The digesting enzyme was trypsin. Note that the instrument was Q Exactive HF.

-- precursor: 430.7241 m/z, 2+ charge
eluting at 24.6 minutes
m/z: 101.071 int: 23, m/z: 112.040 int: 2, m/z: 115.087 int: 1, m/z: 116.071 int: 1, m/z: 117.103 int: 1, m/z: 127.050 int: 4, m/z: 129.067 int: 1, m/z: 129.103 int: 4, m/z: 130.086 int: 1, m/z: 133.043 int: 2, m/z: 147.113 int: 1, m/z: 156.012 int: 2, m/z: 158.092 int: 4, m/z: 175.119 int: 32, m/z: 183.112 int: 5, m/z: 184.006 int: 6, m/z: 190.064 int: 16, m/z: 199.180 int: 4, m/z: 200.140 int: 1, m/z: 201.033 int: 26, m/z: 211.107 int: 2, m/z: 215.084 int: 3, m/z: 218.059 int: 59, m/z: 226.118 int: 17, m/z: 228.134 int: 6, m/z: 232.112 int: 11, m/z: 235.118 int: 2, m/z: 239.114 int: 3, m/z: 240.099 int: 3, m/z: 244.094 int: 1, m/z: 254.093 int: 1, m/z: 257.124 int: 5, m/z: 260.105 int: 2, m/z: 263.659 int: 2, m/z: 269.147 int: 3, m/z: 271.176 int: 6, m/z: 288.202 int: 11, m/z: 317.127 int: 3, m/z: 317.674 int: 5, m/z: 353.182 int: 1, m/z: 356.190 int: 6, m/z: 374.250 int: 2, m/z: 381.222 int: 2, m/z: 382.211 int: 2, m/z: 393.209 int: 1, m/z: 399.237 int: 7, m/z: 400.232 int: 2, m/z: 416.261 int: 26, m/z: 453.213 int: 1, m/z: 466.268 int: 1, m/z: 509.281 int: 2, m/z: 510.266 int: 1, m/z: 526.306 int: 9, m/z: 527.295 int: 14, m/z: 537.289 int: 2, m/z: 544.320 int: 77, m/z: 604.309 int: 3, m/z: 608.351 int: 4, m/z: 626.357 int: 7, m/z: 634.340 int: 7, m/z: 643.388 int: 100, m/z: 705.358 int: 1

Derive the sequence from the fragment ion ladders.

The precursor appears at m/z 430.7241 with charge 2+; its neutral mass is 859.434 Da.

Start at 19.018 (water plus a proton) and follow the y series from the C-terminus:
y1 175.119: +156.101 = R
y2 288.202: +113.083 = L/I
y3 416.261: +128.059 = Q
y4 544.320: +128.059 = Q
y5 643.388: +99.068 = V
Remaining mass between the last y ion and MH+: 217.05 = maybe C(+57.02) + G; order not shown

In the b series, reading runs from the N-terminus and begins at a proton (1.007):
b2 218.059: +217.052 = maybe C(+57.02) + G; order not shown
b3 317.127: +99.068 = V

Putting the steps together: [217.052 Da]VQQLR. This is not a full sequence. Leu and Ile weigh the same, so both are written L.

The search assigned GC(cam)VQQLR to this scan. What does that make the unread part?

Gap 217.052 -> GC(cam) (217.052)
Peptide mass: 859.433 Da (calculated).

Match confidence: 99%
Identified fragments: 643.388 (y5), 544.320 (y4), 218.059 (b2), 175.119 (y1), 416.261 (y3), 101.071 (Imm-Q), 190.064 (a2), 527.295 (y4-NH3), 288.202 (y2), 232.112 (int. C(cam)V-CO), 526.306 (y4-H2O), 626.357 (y5-NH3), 399.237 (y3-NH3), 228.134 (int. VQ), 271.176 (y2-NH3), 356.190 (int. VQQ), 257.124 (int. QQ), 158.092 (y1-NH3), 317.127 (b3), 133.043 (Imm-C(cam)), 260.105 (int. C(cam)V), 200.140 (int. VQ-CO)